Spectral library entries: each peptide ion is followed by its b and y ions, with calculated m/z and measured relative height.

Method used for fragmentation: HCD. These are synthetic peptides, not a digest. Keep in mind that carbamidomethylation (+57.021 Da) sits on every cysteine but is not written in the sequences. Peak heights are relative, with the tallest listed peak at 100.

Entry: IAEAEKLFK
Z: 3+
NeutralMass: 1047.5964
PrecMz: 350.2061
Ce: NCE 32
moz: [147.113,185.128,294.181,314.171,368.224,407.265,432.745,468.263,535.360,642.346,664.403,735.440,864.483]
I: [91,17,83,7,25,50,10,9,41,14,33,100,18]
annotation: ["y1","b2","y2","b3","y6²⁺","y3","y7²⁺","y8²⁺","y4","b6","y5","y6","y7"]

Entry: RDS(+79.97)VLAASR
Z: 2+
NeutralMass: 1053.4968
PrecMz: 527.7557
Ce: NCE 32
moz: [175.119,262.151,272.135,333.188,404.225,439.134,517.309,538.202,616.378,651.286,722.323,783.376,793.360,880.392,898.403]
I: [53,13,83,23,39,12,51,4,100,17,21,29,14,3,8]
annotation: ["y1","y2","b2","y3","y4","b3","y5","b4","y6","b5","b6","y7","b7","b8","y8"]

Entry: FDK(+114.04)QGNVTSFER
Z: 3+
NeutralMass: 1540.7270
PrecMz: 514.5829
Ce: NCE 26
moz: [175.119,226.119,263.103,269.635,304.162,317.153,320.158,345.664,369.693,402.685,451.230,452.220,455.225,502.743,505.241,538.262,633.299,639.310,640.323,690.321,697.837,738.378,804.363,852.421,903.432,909.442]
I: [4,2,4,1,4,1,7,2,3,8,15,11,1,9,4,67,7,100,28,8,3,11,26,1,7,2]
annotation: ["y1","y3²⁺","b2","y4²⁺","y2","b4²⁺","y5²⁺","b5²⁺","y6²⁺","b6²⁺","y3","b7²⁺","y8²⁺","b8²⁺","b3","y4","b4","y5","y10²⁺","b5","y11²⁺","y6","b6","y7","b7","y8"]

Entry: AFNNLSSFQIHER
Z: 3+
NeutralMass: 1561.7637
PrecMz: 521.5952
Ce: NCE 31
moz: [175.119,219.113,221.114,277.656,304.162,333.156,341.685,415.219,441.220,447.199,458.735,502.251,554.305,558.793,560.283,615.815,672.836,682.363,746.371,829.432,916.464,1003.496,1116.580]
I: [18,40,4,2,23,6,4,25,71,6,33,88,54,28,6,17,25,52,3,36,54,100,17]
annotation: ["y1","b2","y3²⁺","y4²⁺","y2","b3","y5²⁺","y6²⁺","y3","b4","y7²⁺","y8²⁺","y4","y9²⁺","b5","y10²⁺","y11²⁺","y5","y12²⁺","y6","y7","y8","y9"]